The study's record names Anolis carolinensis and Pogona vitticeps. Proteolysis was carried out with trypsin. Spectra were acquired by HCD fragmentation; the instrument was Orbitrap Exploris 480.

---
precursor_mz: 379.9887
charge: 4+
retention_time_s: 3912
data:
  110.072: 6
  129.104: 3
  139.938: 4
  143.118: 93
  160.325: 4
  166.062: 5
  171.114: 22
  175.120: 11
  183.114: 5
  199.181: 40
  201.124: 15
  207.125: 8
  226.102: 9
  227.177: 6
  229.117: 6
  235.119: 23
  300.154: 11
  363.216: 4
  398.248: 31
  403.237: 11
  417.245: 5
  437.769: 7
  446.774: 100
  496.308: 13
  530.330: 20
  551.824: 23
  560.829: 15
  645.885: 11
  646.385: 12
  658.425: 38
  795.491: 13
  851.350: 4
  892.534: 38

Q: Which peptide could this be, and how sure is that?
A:
  LIGIEVPHKLLER (0.99)

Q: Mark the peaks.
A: imm(H) (110.07), IG-CO internal (143.12), IG internal (171.11), y1 (175.12), a2 (199.18), PH-CO internal (207.13), b2 (227.18), PH internal (235.12), GIE internal (300.15), PHK internal (363.22), y6^2 (398.25), y3 (417.25), y7-H2O^2 (437.77), y7^2 (446.77), y8^2 (496.31), y4 (530.33), y9-H2O^2 (551.82), y9^2 (560.83), y11^2 (645.89), y11^2 iso1 (646.39), y5 (658.43), y6 (795.49), y7 (892.53)

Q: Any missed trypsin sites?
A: After K9; 1 in total.